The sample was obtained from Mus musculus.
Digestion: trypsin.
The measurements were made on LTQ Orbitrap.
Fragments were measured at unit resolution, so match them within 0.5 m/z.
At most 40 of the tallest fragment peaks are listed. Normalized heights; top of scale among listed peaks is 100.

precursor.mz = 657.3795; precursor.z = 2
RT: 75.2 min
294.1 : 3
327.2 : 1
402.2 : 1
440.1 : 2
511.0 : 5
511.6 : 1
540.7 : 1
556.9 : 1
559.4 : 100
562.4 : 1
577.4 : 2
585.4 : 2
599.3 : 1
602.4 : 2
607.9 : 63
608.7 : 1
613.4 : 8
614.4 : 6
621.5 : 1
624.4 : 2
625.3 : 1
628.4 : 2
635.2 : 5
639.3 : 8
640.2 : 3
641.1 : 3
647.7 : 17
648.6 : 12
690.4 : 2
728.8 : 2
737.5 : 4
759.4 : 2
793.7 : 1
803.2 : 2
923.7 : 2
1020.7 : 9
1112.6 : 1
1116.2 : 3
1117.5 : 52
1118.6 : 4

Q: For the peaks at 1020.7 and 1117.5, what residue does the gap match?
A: The difference is 96.8, which corresponds to proline (P), residue mass 97.1.

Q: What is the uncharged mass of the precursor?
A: 1312.744 Da, found by subtracting 1.00728 from the m/z and multiplying the difference by 2.

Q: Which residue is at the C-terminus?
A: Arginine [R].

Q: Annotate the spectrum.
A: 737.5 -> y(6) | 1020.7 -> y(8) +PW | 1117.5 -> y(9) +P | 559.4 -> y(9)++ | 607.9 -> y(10)++ +P | 294.1 -> b(3) +VPP | 577.4 -> b(5) +PW | 690.4 -> b(6) +L | 1118.6 -> y(9) isotope

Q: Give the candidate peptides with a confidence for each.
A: VPPPWLIAMQR(+6)
Confidence: almost certain
Other contenders: n/a

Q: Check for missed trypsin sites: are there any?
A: No site was missed.